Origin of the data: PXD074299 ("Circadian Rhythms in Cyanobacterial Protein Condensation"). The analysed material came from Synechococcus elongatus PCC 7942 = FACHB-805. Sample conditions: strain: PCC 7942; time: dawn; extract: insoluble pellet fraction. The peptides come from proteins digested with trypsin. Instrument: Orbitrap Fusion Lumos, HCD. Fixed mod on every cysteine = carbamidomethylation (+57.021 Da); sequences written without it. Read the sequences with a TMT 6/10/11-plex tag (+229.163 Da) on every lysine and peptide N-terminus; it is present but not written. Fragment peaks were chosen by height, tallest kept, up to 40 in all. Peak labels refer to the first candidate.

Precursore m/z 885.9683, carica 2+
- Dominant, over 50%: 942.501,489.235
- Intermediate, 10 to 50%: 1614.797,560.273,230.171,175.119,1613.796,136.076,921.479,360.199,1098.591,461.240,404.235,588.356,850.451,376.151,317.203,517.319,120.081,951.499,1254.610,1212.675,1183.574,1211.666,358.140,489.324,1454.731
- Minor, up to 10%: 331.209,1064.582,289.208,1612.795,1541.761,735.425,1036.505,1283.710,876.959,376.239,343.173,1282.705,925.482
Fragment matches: 230.171 is cleaved tag, 175.119 is y1, 921.479 is y8, 360.199 is y3, 461.240 is y8++, 404.235 is b2, 588.356 is b4, 850.451 is b6, 317.203 is b1, 517.319 is b3, 120.081 is imm F, 951.499 is b7, 1254.610 is y11, 1183.574 is y10, 489.324 is a3, 1454.731 is y13, 1064.582 is b8, 289.208 is a1, 735.425 is b5, 1036.505 is y9, 876.959 is precursor-H2O++, 376.239 is a2, 343.173 is y3-NH3
Call: SSLAFDTIFAEGQR
Estimated probability: 99%
Modifications: only the fixed ones
Elemental formula: C76[13C]4H124N19[15N]O25
Calculated mass: 1769.9151 Da
Precursor mass error: +3.9 ppm
Intensity explained: 48%
Cleavages seen: 10 of 13
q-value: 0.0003
Organism: Synechococcus elongatus
Measured neutral mass: 1769.922 Da
Order taken from the database: F9-E11, G12-Q13